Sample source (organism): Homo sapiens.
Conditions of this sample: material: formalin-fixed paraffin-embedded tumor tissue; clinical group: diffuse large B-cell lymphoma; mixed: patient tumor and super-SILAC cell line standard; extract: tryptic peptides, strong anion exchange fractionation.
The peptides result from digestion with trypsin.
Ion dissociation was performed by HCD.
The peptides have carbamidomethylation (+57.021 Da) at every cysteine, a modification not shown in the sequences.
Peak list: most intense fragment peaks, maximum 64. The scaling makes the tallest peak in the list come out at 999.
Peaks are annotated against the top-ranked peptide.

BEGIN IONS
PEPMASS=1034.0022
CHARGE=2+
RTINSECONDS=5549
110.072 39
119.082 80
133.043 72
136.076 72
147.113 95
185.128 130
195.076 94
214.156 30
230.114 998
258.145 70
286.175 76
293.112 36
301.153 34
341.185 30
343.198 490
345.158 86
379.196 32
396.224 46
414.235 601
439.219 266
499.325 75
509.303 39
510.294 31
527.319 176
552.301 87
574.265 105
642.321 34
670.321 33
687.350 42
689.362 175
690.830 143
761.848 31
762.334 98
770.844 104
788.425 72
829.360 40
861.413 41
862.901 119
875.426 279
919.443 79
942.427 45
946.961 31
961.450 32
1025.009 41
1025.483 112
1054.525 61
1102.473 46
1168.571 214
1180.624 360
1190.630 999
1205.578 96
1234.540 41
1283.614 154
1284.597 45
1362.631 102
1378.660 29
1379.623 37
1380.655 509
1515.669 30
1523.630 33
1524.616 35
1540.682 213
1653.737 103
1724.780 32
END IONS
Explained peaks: 147.11 = y1 +K; 439.22 = y3 +YE; 552.30 = y4 +I; 689.36 = y5 +H; 788.43 = y6 +V; 1054.53 = y8 +HE; 1168.57 = y9 +N; 1283.61 = y10 +N[Deamidated]; 1380.66 = y11 +P; 690.83 = y11++; 1540.68 = y12 +C; 770.84 = y12++; 862.90 = y14++ +AI; 919.44 = y15++ +I; 230.11 = b2 +TQ; 343.20 = b3 +I; 414.24 = b4 +A; 527.32 = b5 +I; 687.35 = b6 +C; 258.15 = y2-H2O; 1362.63 = y11-H2O; 761.85 = y12-H2O++; 762.33 = y12-NH3++; 396.22 = b4-H2O; 509.30 = b5-H2O; 510.29 = b5-NH3; 670.32 = b6-NH3; 499.33 = a5; 1025.01 = prec-H2O++; 1025.48 = prec-NH3++; 185.13 = int IA; 293.11 = int YE; 345.16 = int AIC; 110.07 = immonium H; 133.04 = immonium C(cam); 136.08 = immonium Y
Best candidate: TQIAICPN[Deamidated]NHEVHIYEK, high
Formula: C90H139N25O29S; Calculated monoisotopic mass: 2065.9891 Da; Intensity explained: 67%; Cleavages seen: 13 of 16